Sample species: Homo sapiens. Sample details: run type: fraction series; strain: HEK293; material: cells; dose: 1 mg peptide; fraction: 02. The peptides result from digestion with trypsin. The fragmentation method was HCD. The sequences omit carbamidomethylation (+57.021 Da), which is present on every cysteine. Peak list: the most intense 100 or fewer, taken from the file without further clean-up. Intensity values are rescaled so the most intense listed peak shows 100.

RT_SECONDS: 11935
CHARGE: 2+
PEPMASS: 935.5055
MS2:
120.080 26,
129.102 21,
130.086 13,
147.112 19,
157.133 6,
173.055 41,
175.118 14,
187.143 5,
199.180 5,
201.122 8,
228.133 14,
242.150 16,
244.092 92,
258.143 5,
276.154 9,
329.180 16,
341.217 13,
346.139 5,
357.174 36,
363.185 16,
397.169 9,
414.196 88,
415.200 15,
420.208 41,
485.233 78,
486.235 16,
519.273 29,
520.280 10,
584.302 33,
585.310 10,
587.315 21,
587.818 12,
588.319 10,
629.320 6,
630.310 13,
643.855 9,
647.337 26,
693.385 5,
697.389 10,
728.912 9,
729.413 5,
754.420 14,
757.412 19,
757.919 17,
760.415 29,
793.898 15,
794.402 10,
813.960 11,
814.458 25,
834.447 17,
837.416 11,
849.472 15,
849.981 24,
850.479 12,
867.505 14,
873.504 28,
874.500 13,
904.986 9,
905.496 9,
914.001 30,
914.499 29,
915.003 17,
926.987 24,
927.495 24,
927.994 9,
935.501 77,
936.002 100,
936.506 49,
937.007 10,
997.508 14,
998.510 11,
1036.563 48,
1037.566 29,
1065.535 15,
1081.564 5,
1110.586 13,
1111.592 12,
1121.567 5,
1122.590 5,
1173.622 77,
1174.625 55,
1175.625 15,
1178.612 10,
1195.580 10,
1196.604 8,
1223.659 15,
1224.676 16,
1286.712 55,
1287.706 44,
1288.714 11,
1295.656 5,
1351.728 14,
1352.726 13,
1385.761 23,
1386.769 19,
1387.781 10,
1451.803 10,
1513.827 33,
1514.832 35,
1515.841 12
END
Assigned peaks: 147.112 y1; 276.154 y2; 363.185 y3; 420.208 y4; 519.273 y5; 647.337 y6; 760.415 y7; 873.504 y8; 1036.563 y9; 1173.622 y10; 587.315 y10^2; 1286.712 y11; 643.855 y11^2; 1385.761 y12; 693.385 y12^2; 728.912 y13^2; 1513.827 y14; 757.412 y14^2; 813.960 y15^2; 849.472 y16^2; 173.055 b1; 244.092 b2; 357.174 b3; 414.196 b4; 485.233 b5; 584.302 b6; 697.389 b7; 834.447 b8; 997.508 b9; 1110.586 b10; 1223.659 b11; 1351.728 b12; 754.420 b14^2; 129.102 y1-18; 130.086 y1-17; 258.143 y2-18; 629.320 y6-18; 630.310 y6-17; 329.180 a3; 926.987 precursor-17^2; 935.501 precursor^2; 228.133 internal-QV; 242.150 internal-LQ; 341.217 internal-LQV; 415.200 b4 isotope; 486.235 b5 isotope; 520.280 y5 isotope; 585.310 b6 isotope; 587.818 y10^2 isotope; 588.319 y10^2 2nd isotope; 729.413 y13^2 isotope; 757.919 y14^2 isotope; 849.981 y16^2 isotope; 850.479 y16^2 2nd isotope; 874.500 y8 isotope; 927.495 precursor-17^2 isotope; 927.994 precursor-17^2 2nd isotope; 936.002 precursor^2 isotope; 936.506 precursor^2 2nd isotope; 937.007 precursor^2 3rd isotope; 998.510 b9 isotope; 1037.566 y9 isotope; 1111.592 b10 isotope; 1174.625 y10 isotope; 1175.625 y10 2nd isotope; 1287.706 y11 isotope; 1288.714 y11 2nd isotope; 1352.726 b12 isotope; 1386.769 y12 isotope; 1387.781 y12 2nd isotope; 1514.832 y14 isotope; 1515.841 y14 2nd isotope
Sequence: [Carbamyl]-EAIGAVIHYLLQVGSEK (99%)
PTMs: carbamylation on the N-terminus
Molecular formula: C84H136N22O26
Error: -1.7 ppm
Bonds covered: 16 of 16